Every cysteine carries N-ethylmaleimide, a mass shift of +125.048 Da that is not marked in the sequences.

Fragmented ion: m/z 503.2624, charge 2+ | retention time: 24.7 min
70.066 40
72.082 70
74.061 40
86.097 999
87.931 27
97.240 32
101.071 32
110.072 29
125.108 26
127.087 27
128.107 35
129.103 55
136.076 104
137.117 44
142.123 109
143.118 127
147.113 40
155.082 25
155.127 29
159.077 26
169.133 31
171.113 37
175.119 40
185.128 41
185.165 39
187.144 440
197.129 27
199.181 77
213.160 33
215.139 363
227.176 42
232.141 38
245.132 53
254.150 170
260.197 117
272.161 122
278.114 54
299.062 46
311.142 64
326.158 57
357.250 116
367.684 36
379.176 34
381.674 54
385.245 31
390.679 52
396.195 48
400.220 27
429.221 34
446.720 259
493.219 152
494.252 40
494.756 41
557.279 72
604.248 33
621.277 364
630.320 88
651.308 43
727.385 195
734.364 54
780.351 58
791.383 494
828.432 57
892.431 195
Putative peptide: ITGIQNM[Oxidation]GR
Reliability: 99%
Modified residues: oxidation on M7 | Elemental formula: C40H72N14O14S | Calculated monoisotopic mass: 1004.5073 Da | Error: +2.9 ppm | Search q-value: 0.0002 | Species: Drosophila melanogaster | Observed mass: 1004.510 Da | Residues whose order the peaks leave open: none
Annotated peaks: {"immonium T": 74.061, "immonium L/I": 86.097, "immonium Q": 101.071, "internal-GI-CO": 143.118, "internal-TG": 159.077, "internal-GI": 171.113, "y1": 175.119, "a2": 187.144, "b2-H2O": 197.129, "b2": 215.139, "y2": 232.141, "b3-H2O": 254.150, "b3": 272.161, "y5(2+)": 311.142, "a4": 357.250, "y6(2+)": 367.684, "y3": 379.176, "b4": 385.245, "y7(2+)": 396.195, "internal-TGIQ": 400.220, "y4-CH4SO": 429.221, "y8(2+)": 446.720, "y4": 493.219, "parent-H2O(2+)": 494.252, "parent-H2O(2+)+i": 494.756, "y5-CH4SO": 557.279, "y5-NH3": 604.248, "y5": 621.277, "y7-CH4SO": 727.385, "y6": 734.364, "y7": 791.383, "y8-CH4SO": 828.432, "y8": 892.431}

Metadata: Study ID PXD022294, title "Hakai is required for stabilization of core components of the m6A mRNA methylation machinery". Organism(s): Drosophila melanogaster. Conditions of this sample: strain: S2R+; material: cells; silac mix: Hakai knockdown (heavy) vs lacZ control knockdown (light), forward. The digesting enzyme was trypsin. Data were collected with HCD fragmentation on Q Exactive Plus.